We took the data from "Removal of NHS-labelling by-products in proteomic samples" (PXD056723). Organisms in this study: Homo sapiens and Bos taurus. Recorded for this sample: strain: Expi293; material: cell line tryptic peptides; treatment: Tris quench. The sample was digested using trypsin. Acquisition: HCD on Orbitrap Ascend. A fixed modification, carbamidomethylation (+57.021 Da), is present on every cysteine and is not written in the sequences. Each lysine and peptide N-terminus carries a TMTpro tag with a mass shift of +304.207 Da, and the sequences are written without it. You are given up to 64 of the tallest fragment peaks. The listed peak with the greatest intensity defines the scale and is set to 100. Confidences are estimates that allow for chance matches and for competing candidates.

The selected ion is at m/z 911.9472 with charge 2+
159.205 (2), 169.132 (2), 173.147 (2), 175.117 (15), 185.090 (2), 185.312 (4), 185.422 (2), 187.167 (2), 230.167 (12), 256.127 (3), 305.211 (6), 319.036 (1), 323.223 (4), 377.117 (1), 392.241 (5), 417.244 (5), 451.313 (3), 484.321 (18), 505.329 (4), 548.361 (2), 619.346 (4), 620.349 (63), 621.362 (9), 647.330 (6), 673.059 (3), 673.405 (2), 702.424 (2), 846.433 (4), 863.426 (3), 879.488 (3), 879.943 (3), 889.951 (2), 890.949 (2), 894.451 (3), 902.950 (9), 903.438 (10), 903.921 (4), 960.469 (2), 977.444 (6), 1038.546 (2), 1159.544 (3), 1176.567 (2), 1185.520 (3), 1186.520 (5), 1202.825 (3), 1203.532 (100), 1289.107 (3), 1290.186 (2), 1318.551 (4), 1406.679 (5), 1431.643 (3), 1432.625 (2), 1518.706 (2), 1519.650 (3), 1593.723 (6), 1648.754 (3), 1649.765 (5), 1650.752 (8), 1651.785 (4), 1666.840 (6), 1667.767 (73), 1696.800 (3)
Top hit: SLDPENSETELER
Reliability: secure
Modifications: only the fixed ones | Chemical formula: C69[13C]7H124N18[15N]2O31 | Theoretical neutral mass: 1821.8917 Da | Mass error: -6.5 ppm | Protein match: Shootin-1 (SHTN1, A0MZ66) | Neutral mass: 1821.880 Da | Order not fixed by the main ion series: P4-E5, S7-E8, T9-E10, L11-E12
Labelled peaks:
y1 175.117
y3 417.244
y5 647.330
y7 863.426
y8 977.444
y10 1203.532
y11 1318.551
y12 1431.643
b1 392.241
b2 505.329
b3 620.349
b5 846.433
b6 960.469
b8 1176.567
b10 1406.679
b12 1648.754
y10-H2O 1185.520
y10-NH3 1186.520
b8-NH3 1159.544
precursor-H2O++ 902.950
precursor-NH3++ 903.438
cleaved tag 305.211
b12 13C 1649.765